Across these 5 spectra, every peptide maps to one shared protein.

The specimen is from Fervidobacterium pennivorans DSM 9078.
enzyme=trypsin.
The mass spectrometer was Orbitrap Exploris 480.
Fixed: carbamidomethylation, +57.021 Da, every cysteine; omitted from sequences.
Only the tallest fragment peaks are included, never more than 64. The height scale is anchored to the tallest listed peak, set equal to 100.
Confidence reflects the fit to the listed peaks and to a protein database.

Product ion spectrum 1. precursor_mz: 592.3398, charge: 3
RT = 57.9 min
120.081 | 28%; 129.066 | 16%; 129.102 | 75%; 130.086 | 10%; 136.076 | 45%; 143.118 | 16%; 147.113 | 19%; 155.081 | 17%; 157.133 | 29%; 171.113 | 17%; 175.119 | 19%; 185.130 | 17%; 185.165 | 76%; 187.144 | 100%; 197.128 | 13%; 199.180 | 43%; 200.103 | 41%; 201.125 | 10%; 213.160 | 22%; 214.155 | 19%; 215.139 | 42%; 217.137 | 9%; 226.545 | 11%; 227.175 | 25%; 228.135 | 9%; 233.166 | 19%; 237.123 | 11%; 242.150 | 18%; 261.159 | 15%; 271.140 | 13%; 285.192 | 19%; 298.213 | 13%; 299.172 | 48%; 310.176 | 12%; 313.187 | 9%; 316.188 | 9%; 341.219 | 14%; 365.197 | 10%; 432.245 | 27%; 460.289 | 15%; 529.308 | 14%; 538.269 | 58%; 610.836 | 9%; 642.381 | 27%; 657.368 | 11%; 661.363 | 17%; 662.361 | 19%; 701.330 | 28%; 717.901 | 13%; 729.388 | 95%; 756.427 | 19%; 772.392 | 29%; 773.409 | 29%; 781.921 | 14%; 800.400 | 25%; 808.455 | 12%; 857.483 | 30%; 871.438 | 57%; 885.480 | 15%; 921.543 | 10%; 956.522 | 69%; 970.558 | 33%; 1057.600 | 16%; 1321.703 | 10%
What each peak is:
y1 175.12
y4 460.29
y7 729.39
y7^2 365.20
y8 857.48
y10 1057.60
y10^2 529.31
y11^2 610.84
y12 1321.70
y12^2 661.36
y13^2 717.90
y14^2 781.92
b2 213.16
b3 341.22
y14-17^2 773.41
b14-18^2 756.43
a2 185.17
immonium Y 136.08
Proposed sequence: LVQLTYTVKPGDTLAR
Est. probability: 99%

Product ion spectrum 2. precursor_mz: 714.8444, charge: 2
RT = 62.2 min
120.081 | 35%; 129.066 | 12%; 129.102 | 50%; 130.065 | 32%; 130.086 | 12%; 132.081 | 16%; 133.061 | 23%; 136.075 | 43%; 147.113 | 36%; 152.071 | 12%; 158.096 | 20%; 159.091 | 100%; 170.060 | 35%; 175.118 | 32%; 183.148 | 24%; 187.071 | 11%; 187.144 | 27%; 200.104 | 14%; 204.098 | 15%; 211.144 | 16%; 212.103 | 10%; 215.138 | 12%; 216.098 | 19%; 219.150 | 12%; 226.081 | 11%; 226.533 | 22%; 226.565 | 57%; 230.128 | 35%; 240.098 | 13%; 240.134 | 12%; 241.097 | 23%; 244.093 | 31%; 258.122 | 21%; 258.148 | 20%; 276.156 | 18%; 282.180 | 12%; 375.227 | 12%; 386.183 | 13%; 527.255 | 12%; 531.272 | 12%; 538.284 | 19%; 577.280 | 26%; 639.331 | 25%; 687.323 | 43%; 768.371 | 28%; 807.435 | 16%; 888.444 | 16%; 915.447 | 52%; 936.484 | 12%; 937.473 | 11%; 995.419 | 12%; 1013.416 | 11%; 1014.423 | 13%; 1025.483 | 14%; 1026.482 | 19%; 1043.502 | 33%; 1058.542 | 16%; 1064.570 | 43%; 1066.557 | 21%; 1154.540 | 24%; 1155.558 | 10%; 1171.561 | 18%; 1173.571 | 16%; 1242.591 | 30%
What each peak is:
y1 147.11
y2 276.16
y3 375.23
y4 538.28
y5 639.33
y6 768.37
y7 915.45
y8 1043.50
y9 1171.56
y10 1242.59
b2 258.12
b3 386.18
y1-18 129.10
y1-17 130.09
y2-18 258.15
y8-18 1025.48
y8-17 1026.48
y9-17 1154.54
y9-18^2 577.28
a2 230.13
AQ internal 200.10
immonium F 120.08
immonium Y 136.08
immonium W 159.09
Proposed sequence: WAQQFETYVEK
Est. probability: 99%

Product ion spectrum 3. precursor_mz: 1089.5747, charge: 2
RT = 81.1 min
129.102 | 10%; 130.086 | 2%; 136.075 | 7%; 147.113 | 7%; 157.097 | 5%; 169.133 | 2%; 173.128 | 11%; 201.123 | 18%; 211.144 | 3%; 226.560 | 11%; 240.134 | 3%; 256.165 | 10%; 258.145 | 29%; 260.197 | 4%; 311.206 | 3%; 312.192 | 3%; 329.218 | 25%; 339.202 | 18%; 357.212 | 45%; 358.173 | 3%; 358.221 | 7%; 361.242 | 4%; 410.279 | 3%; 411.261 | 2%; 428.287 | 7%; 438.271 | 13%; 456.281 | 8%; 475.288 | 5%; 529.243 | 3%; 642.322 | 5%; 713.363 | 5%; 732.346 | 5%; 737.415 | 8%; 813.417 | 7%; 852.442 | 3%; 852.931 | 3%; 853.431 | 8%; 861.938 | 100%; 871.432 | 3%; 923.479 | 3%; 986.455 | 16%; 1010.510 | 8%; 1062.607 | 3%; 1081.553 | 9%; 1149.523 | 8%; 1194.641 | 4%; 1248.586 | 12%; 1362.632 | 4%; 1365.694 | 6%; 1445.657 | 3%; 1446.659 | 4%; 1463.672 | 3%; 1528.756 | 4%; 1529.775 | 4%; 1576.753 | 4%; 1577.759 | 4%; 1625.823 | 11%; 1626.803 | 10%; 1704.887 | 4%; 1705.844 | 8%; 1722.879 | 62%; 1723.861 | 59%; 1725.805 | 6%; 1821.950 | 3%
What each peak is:
y1 147.11
y2 260.20
y3 361.24
y4 475.29
y6 737.42
y7 852.44
y8 923.48
y9 1010.51
y10 1081.55
y11 1194.64
y13 1365.69
y14 1528.76
y15 1625.82
y15^2 813.42
y16 1722.88
y16^2 861.94
y17 1821.95
b2 201.12
b3 258.15
b4 357.21
b5 456.28
y1-18 129.10
y1-17 130.09
y16-18 1704.89
y16-17 1705.84
y16-18^2 852.93
y16-17^2 853.43
b3-18 240.13
b4-18 339.20
b5-18 438.27
a2 173.13
a4 329.22
a5 428.29
VG internal 157.10
VGV internal 256.17
PPY internal 358.17
PPYGN internal 529.24
PPYGNL internal 642.32
immonium Y 136.08
Proposed sequence: TVGVVPPYGNLASADYVNTIK
Est. probability: 99%

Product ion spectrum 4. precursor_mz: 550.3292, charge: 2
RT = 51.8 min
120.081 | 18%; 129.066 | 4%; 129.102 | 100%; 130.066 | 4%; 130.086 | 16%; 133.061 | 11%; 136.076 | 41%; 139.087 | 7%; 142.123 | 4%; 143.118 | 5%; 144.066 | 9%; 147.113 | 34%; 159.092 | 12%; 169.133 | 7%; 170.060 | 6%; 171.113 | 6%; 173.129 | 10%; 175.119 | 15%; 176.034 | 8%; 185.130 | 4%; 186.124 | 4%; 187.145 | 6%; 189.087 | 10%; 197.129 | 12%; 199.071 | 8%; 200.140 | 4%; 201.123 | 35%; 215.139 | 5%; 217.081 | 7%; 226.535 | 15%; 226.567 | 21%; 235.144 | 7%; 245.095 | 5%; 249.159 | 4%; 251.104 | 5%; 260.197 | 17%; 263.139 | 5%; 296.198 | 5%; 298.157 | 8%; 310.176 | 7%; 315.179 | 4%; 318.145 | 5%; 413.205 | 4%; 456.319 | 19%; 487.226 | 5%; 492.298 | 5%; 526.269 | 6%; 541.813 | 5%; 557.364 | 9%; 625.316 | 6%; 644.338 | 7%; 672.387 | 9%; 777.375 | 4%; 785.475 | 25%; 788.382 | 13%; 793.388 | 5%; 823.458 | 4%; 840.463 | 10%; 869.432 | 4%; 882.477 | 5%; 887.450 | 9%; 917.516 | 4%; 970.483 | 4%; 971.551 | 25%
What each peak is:
y1 147.11
y2 260.20
y4 456.32
y5 557.36
y6 672.39
y7 785.48
y8 971.55
b2 315.18
b5 644.34
b7 840.46
y1-18 129.10
y1-17 130.09
b2-17 298.16
b4-17 526.27
prec-17^2 541.81
immonium W 159.09
Proposed sequence: KWLDTPVIK
Est. probability: 99%

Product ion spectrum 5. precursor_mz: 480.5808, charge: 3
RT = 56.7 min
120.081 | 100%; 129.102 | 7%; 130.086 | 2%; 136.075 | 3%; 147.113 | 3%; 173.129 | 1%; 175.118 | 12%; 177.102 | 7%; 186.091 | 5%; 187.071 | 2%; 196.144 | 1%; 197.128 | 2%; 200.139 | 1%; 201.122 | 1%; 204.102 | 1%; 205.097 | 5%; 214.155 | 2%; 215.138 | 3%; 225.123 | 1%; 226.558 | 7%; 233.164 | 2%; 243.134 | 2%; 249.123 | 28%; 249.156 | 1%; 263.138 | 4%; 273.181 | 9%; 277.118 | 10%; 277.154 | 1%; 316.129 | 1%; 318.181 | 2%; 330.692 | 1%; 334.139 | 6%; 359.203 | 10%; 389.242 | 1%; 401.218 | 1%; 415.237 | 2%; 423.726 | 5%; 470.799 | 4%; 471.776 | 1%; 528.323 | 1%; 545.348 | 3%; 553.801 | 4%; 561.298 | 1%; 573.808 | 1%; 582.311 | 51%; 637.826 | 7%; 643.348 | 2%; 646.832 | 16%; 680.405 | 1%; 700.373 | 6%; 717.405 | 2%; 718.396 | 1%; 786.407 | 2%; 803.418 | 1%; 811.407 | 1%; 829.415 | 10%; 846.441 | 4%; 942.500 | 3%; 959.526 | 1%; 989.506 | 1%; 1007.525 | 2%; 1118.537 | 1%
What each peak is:
y1 175.12
y4 545.35
y4^2 273.18
y5^2 330.69
y6 717.41
y6^2 359.20
y7 846.44
y7^2 423.73
y8 959.53
y9^2 553.80
y10^2 582.31
y11^2 646.83
b2 277.12
b3 334.14
y3-17 415.24
y4-17 528.32
y5-17 643.35
y6-17 700.37
y7-17 829.42
y8-17 942.50
y11-18^2 637.83
b3-18 316.13
a2 249.12
GF-28 internal 177.10
EG internal 187.07
IT-18 internal 197.13
GF internal 205.10
IT internal 215.14
IE-18 internal 225.12
IE internal 243.13
GFI internal 318.18
immonium F 120.08
Proposed sequence: FEGFIEGDITRR
Est. probability: 99%

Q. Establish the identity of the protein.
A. 5'-nucleotidase/2',3'-cyclic phosphodiesterase-like hydrolase (Ferpe_1001, H9UC67).

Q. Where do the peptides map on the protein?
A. TVGVVPPYGNLASADYVNTIK (165-185), WAQQFETYVEK (308-318), KWLDTPVIK (318-326), FEGFIEGDITRR (371-382), LVQLTYTVKPGDTLAR (524-539).

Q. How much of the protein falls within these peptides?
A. The sequence coverage is 68 of 599 residues, equal to 11%.